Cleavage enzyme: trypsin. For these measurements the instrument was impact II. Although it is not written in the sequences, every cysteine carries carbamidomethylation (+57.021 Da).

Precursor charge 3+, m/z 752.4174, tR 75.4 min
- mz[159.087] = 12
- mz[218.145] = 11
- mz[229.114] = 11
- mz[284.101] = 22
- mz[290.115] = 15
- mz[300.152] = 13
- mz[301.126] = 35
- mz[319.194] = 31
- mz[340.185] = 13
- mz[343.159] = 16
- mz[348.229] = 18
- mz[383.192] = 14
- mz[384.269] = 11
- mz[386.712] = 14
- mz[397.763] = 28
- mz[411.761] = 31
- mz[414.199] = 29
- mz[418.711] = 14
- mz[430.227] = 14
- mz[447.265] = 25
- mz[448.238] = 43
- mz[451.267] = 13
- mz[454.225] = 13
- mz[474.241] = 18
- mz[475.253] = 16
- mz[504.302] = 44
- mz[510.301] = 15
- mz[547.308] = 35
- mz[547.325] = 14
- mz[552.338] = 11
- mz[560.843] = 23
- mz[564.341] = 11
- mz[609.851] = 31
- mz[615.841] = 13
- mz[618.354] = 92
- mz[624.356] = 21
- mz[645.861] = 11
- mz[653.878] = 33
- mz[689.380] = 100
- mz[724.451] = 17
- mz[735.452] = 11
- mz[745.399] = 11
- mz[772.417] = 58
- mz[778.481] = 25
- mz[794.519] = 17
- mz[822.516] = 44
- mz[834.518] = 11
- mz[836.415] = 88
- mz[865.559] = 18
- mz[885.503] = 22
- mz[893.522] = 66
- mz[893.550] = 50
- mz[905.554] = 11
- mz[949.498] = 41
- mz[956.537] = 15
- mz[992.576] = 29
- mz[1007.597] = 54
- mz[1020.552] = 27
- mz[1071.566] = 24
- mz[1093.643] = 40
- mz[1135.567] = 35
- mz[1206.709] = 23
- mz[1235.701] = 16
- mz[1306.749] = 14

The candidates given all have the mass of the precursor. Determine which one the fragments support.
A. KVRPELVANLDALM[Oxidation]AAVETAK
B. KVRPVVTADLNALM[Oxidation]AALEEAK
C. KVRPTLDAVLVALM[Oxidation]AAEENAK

A, i.e. KVRPELVANLDALM[Oxidation]AAVETAK. Matched b and y ions per candidate: 19 for A, 1 for B and 2 for C.

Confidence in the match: almost certain, 99%
Ions assigned: 290.115 internal M[Oxidation]AA; 300.152 internal LDA; 319.194 y3+; 340.185 internal PEL; 343.159 internal NLD; 384.269 b3+; 386.712 y8-CH4SO++; 411.761 b7++; 414.199 internal ANLD; 418.711 y8++; 430.227 y4-H2O+; 448.238 y4+; 475.253 y9++; 504.302 b9++; 547.308 y5+; 560.843 b10++; 653.878 b12++; 689.380 y7+; 772.417 y8-CH4SO+; 794.519 a7+; 822.516 b7+; 836.415 y8+; 865.559 a8+; 885.503 y9-CH4SO+; 893.550 b8+; 949.498 y9+; 956.537 y10-CH4SO+; 1007.597 b9+; 1071.566 y11-CH4SO+; 1135.567 y11+; 1235.701 b11+; 1306.749 b12+